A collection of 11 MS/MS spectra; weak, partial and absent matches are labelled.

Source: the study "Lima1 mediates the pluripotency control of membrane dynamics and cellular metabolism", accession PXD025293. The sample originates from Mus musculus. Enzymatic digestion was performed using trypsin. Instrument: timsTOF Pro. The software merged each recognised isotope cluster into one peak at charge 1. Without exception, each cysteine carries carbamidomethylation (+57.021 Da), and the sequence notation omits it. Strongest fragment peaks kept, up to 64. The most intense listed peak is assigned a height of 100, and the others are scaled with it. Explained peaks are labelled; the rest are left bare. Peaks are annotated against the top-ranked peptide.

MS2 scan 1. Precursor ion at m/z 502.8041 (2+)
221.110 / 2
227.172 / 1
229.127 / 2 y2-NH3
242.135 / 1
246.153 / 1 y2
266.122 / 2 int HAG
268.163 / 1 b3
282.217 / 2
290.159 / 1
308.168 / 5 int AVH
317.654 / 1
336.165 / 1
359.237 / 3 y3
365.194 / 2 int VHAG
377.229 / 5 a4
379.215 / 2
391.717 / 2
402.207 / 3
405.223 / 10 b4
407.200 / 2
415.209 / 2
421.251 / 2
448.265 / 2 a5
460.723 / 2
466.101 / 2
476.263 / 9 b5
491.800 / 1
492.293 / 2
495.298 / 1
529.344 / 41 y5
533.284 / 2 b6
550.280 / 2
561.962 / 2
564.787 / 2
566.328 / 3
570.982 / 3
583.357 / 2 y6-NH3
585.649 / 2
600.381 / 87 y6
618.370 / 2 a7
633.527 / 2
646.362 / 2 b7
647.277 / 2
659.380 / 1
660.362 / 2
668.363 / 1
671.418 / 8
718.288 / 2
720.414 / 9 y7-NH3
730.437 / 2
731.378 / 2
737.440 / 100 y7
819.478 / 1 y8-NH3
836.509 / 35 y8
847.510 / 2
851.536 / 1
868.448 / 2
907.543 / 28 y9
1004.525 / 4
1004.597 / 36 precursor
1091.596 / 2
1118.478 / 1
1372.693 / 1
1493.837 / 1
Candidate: PAVHAGILAR
Est. probability: 99%
Calculated mass: 1003.5927 Da
Organism: Mus musculus
Specificity: one end was not made by the enzyme

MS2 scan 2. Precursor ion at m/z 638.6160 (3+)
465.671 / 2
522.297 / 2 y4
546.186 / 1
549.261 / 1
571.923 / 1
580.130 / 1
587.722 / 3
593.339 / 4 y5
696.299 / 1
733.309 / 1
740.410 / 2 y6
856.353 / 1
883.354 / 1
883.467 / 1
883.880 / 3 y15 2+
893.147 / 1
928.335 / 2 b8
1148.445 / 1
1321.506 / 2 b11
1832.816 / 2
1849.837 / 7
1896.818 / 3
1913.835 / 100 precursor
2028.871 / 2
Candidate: FGVEQDVDM(ox)VFASFIR with a calcium ion in place of two protons (+37.947 Da); the site is not settled
Est. probability: 40%

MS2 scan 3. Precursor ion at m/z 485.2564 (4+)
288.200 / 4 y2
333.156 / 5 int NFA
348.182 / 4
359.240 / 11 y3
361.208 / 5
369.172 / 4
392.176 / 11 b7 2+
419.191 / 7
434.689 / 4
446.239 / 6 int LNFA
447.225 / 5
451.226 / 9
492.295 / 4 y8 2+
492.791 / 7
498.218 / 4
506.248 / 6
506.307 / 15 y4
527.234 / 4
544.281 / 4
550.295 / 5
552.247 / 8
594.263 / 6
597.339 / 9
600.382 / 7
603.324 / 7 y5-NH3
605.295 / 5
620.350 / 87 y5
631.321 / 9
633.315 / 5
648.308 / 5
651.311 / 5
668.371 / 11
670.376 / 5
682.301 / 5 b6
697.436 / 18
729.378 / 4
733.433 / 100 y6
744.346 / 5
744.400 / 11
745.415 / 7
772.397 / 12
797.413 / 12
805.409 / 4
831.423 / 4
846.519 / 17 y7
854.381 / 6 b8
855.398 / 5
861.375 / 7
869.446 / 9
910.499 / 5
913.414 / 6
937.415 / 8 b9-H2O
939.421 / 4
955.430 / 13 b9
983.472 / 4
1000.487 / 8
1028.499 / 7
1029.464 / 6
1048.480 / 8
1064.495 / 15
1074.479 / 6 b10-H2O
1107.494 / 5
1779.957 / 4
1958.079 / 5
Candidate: PVM(ox)SNHTATHILNFALR
Est. probability: 95%
Calculated mass: 1936.9942 Da
Organism: Mus musculus

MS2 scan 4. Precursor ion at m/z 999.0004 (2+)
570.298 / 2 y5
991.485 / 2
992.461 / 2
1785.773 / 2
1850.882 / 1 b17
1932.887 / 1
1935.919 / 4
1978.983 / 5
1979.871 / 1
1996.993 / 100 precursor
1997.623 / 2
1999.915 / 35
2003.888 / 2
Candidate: PGTNGQHAFYQLIHQGTK
Est. probability: 60%

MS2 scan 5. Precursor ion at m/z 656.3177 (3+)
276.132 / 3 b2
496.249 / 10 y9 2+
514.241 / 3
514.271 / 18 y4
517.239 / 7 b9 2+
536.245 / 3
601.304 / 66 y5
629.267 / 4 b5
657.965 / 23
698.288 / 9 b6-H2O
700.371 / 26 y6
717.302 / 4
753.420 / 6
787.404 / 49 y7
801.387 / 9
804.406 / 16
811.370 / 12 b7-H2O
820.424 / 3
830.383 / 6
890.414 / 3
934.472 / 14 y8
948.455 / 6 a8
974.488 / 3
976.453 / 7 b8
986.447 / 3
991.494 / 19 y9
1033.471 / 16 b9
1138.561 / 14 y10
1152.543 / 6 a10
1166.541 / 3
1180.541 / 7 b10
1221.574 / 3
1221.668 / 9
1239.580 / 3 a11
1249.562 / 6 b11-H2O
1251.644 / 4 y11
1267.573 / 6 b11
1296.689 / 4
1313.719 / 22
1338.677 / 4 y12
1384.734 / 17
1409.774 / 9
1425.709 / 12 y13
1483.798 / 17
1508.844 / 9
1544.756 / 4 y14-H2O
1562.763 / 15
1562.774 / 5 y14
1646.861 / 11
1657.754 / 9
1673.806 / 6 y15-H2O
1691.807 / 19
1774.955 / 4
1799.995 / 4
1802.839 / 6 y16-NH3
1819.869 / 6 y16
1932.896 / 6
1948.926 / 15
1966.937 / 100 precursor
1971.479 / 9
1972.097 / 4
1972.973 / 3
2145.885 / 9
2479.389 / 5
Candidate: FQEHSSIFGFSVSHTTR
Est. probability: 99%
Calculated mass: 1965.9333 Da
Organism: Mus musculus
Specificity: one end was not made by the enzyme

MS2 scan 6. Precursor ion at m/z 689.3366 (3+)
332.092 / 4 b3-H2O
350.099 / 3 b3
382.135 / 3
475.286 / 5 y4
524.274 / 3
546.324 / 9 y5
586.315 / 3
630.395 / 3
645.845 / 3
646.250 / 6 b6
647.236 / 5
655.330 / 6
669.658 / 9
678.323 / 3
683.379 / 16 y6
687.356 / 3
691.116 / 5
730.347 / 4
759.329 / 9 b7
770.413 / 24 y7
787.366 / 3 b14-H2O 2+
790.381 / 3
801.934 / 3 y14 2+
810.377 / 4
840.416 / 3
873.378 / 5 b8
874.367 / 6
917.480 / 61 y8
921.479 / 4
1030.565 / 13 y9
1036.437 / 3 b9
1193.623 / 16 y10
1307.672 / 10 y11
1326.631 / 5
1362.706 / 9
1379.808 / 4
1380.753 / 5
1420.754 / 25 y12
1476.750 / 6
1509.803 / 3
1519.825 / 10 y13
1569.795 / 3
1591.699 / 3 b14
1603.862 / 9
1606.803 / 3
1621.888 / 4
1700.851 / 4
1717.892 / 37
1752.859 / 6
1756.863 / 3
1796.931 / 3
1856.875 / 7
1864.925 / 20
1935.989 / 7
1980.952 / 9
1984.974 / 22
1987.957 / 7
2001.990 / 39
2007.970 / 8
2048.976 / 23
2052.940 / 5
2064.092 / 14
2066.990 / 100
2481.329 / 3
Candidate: SDM(ox)NT(-h2o)VLNYIFSHAQVTK
Est. probability: 90%
Calculated mass: 2064.9939 Da
Organism: Mus musculus

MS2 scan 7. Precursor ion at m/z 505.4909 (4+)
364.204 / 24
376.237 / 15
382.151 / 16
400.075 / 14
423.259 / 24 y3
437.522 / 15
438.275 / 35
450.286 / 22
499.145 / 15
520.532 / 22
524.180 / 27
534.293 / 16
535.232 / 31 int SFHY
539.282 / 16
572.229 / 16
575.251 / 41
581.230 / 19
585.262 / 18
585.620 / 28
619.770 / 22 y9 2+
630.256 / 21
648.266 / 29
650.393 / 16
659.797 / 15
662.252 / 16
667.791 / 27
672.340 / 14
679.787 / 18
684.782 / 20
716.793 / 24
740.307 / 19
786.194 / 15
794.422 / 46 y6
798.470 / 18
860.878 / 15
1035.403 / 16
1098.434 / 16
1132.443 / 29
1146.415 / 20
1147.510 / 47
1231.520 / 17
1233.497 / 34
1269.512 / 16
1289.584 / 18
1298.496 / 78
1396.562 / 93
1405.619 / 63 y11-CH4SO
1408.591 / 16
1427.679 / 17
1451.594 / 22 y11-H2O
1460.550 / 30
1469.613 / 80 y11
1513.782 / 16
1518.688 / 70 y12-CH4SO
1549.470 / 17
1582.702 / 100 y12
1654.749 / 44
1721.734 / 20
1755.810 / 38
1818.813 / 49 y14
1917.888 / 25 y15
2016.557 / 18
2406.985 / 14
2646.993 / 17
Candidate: TVVHLACM(ox)CHSFHYIK
Est. probability: 35%

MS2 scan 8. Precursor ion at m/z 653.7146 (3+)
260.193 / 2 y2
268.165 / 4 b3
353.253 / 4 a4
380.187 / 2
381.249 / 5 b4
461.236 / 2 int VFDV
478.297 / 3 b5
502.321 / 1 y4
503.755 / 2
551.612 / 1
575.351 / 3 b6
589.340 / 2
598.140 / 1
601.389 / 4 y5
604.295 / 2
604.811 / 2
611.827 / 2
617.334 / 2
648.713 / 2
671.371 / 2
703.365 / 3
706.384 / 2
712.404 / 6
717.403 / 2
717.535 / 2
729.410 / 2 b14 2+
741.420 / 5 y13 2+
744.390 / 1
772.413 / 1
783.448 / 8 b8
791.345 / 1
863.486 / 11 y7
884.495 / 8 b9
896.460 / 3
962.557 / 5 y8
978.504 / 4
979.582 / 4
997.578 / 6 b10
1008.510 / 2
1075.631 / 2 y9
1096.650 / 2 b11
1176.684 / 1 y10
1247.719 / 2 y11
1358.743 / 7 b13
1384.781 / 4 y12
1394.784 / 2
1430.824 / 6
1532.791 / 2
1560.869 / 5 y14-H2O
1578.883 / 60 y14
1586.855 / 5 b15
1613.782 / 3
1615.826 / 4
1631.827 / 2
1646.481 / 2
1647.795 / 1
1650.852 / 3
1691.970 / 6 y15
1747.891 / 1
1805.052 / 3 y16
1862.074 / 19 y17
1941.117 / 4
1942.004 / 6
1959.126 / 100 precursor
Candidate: PGIIPPHATLVFDVELLK
Est. probability: 99%
Calculated mass: 1958.1241 Da
Organism: Mus musculus
Specificity: one end was not made by the enzyme

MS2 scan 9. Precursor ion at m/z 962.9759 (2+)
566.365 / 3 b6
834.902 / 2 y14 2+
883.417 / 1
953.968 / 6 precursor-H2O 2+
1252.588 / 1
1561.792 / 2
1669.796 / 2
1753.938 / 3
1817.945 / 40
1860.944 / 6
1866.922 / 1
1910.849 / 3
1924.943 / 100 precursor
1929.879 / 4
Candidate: AGKPVICATQM(diox)LESM(ox)IK
Est. probability: 30%

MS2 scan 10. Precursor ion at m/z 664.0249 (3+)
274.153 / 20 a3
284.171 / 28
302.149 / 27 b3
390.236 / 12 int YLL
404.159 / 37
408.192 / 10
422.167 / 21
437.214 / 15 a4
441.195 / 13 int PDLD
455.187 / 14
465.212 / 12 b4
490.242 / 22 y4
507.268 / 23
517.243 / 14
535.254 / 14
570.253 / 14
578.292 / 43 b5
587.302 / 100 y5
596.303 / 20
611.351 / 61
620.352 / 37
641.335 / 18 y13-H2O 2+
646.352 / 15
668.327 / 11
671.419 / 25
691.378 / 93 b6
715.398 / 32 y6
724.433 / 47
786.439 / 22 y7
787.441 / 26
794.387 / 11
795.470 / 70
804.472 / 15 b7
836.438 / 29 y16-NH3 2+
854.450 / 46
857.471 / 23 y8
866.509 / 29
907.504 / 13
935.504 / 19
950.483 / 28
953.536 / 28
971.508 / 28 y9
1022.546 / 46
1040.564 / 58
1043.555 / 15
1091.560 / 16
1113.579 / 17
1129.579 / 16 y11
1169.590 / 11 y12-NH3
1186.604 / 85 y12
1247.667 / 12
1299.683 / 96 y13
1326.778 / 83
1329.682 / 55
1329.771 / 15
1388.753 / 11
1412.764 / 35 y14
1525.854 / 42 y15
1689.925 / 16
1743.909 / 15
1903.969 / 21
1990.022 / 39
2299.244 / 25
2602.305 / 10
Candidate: AT(-h2o)FYLLIGSANAAKPDLDK
Est. probability: 80%

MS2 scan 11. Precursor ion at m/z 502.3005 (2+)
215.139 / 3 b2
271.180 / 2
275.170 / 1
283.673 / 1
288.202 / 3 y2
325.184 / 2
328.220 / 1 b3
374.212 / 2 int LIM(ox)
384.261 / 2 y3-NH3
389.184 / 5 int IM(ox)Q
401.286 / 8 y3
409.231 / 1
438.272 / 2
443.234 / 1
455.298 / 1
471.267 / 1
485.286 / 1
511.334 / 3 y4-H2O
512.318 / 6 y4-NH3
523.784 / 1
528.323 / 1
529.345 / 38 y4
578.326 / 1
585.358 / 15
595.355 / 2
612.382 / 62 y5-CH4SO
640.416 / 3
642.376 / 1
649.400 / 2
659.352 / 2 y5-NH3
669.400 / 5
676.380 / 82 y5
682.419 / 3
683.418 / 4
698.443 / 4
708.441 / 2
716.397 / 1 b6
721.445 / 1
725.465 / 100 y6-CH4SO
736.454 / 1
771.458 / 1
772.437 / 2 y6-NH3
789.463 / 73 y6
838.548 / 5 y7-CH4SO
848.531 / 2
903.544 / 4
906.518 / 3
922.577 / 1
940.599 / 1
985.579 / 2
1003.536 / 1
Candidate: TLIM(ox)QLLR
Est. probability: 99%
Calculated mass: 1002.5896 Da
Specificity: one end was not made by the enzyme